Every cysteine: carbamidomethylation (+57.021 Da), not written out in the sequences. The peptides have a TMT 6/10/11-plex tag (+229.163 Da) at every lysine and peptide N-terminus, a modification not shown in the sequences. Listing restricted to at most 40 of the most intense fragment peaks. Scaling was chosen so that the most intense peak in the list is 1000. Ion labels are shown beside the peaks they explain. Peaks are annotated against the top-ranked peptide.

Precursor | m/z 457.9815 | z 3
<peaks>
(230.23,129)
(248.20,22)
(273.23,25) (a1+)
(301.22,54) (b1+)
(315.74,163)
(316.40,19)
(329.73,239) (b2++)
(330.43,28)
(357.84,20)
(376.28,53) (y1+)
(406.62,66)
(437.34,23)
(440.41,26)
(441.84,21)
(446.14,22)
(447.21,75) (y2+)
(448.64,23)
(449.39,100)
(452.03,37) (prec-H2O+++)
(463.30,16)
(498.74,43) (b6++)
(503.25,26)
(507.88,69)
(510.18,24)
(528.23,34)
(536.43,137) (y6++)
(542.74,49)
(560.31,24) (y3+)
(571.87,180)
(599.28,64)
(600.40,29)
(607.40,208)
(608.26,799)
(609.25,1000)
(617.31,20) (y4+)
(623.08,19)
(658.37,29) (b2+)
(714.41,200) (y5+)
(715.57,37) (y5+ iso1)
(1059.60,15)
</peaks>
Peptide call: AKPGLAK
Probability correct: 0.99
Elemental formula: C55[13C]12H117N12[15N]3O14 | Calculated mass: 1370.9218 Da | Error: +0.6 ppm | Intensity explained: 23% | Protein: F-box domain-containing protein (PAPYR_3798, A0ABQ8ULK2) | Neutral mass: 1370.923 Da | Order taken from the database: none

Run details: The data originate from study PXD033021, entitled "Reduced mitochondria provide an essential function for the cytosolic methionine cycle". The sample material stems from Paratrimastix pyriformis. The study maps the subcellular proteome of the free-living anaerobic flagellate Paratrimastix pyriformis, which has reduced mitochondria, using LOPIT. Differential centrifugation fractions were TMT-labelled, pooled into one multiplex and split into high-pH reversed-phase fractions, to assign proteins to organelles including those of one-carbon folate metabolism. Sample details: material: cells; tmt channels: differential centrifugation subcellular fractions (LOPIT). The peptides come from proteins digested with trypsin. Measured on Orbitrap Fusion (CID). The fragment scans are low resolution (about ±0.5 m/z).